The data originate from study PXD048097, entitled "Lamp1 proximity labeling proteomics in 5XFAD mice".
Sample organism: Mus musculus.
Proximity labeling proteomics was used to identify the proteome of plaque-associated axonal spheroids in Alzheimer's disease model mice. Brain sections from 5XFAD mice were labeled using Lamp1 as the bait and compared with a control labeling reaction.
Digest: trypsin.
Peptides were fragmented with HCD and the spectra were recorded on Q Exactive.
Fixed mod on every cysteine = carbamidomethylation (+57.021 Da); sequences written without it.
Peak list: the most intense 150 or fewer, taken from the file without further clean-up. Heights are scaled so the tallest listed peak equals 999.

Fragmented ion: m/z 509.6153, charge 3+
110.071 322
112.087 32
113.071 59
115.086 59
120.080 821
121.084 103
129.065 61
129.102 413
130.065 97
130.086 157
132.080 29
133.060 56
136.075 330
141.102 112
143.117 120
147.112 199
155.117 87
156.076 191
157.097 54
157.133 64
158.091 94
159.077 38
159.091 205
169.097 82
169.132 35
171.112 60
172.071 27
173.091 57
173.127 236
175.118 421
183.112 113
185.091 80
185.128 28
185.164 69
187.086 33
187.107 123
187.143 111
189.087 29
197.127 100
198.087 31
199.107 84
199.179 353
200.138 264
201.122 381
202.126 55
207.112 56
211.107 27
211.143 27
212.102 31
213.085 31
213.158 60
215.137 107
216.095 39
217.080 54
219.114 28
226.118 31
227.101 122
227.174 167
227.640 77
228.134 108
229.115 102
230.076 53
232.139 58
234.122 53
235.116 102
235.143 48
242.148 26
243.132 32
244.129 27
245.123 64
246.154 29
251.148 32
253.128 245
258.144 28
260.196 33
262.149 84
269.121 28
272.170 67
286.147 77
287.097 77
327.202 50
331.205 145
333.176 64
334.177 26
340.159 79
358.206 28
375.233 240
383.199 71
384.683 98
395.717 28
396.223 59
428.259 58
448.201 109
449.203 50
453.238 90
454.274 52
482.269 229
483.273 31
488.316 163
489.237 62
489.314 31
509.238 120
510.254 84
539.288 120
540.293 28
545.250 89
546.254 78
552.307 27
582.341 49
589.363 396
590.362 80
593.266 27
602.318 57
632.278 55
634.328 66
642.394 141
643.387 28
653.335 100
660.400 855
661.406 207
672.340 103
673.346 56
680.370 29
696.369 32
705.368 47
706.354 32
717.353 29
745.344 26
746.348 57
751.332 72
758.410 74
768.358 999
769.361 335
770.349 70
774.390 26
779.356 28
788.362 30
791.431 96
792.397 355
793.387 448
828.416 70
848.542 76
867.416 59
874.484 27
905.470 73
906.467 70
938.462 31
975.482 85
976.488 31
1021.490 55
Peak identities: imm(R-NH3) (112.087); y1-NH3 (158.091); y1 (175.118); y2-NH3 (245.123); y2 (262.149); b2-NH3 (269.121); b2 (286.147); GND internal (287.097); y3-NH3 (358.206); y3 (375.233); b3 (383.199); b7^2 (384.683); a4 (454.274); b4 (482.269); b4 iso1 (483.273); y4 (488.316); y4 iso1 (489.314); b5 (539.288); b5 iso1 (540.293); y5 (589.363); y5 iso1 (590.362); y6-H2O (642.394); b6 (653.335); y6 (660.400); y6 iso1 (661.406); b7-NH3 (751.332); b7 (768.358); b7 iso1 (769.361); b8 (867.416); y8 (874.484); b9 (938.462); b10-H2O (1021.490)
Possible identities:
- REPVGNDVATILSR (99%)
Calculated mass: 1525.8213 Da; Precursor error: +1.8 ppm; Share of listed intensity explained: 32%; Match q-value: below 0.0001; Observed mass: 1525.824 Da; Residues the ladder does not order: R1-E2